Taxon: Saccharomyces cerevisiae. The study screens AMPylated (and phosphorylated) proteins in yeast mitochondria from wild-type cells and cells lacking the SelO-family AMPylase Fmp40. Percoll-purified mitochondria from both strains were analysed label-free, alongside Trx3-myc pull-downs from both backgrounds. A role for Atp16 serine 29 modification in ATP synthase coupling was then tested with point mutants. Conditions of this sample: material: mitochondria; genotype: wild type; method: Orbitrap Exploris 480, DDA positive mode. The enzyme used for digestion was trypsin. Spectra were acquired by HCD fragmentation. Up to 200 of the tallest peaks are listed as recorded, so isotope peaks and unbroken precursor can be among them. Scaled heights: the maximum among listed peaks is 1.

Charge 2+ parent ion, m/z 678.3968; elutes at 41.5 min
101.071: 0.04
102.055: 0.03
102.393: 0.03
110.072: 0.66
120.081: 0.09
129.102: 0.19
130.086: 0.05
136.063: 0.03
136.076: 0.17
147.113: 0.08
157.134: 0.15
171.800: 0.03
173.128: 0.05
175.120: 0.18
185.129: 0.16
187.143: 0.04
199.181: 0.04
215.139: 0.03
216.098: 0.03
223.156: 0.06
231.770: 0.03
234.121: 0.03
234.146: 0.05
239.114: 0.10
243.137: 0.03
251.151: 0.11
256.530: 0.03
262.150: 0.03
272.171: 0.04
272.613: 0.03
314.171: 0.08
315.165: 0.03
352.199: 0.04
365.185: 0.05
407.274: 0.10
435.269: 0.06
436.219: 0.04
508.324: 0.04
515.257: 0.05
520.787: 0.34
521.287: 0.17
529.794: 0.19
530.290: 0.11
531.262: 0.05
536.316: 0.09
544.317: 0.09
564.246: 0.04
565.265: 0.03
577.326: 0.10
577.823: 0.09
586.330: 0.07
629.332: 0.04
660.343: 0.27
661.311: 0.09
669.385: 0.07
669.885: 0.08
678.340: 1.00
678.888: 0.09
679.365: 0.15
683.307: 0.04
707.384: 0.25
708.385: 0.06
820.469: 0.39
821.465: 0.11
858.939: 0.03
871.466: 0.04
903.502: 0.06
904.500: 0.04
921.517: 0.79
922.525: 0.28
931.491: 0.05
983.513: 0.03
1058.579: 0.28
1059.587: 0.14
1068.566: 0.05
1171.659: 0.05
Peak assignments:
  101.07 immonium Q
  110.07 immonium H
  136.08 immonium Y
  157.13 a2
  175.12 y1
  185.13 b2
  187.14 internal-TL-CO
  215.14 internal-TL
  223.16 internal-LH-CO
  239.11 internal-HT
  251.15 internal-LH
  352.20 internal-LHT
  407.27 a4
  435.27 b4
  508.32 a5
  520.79 y9-H2O^2
  521.29 y9-H2O^2 iso1
  529.79 y9^2
  536.32 b5
  544.32 y5
  577.33 y10-H2O^2
  577.82 y10-H2O^2 iso1
  586.33 y10^2
  669.39 precursor-H2O^2
  669.89 precursor-NH3^2
  707.38 y6
  708.39 y6 iso1
  820.47 y7
  903.50 y8-H2O
  904.50 y8-H2O iso1
  921.52 y8
  922.53 y8 iso1
  1058.58 y9
  1059.59 y9 iso1
  1068.57 b10
  1171.66 y10
Putative peptide: ALLHTLYGQALR
Chance of being right: 99%
Modifications: none
Molecular formula: C62H102N18O16
Calculated mass: 1354.7721 Da
From protein: Succinate dehydrogenase [ubiquinone] flavoprotein subunit, mitochondrial (SDH1, Q00711)
Specificity: one end was not made by the enzyme
Residues the ladder does not order: A1-L2, G8-A10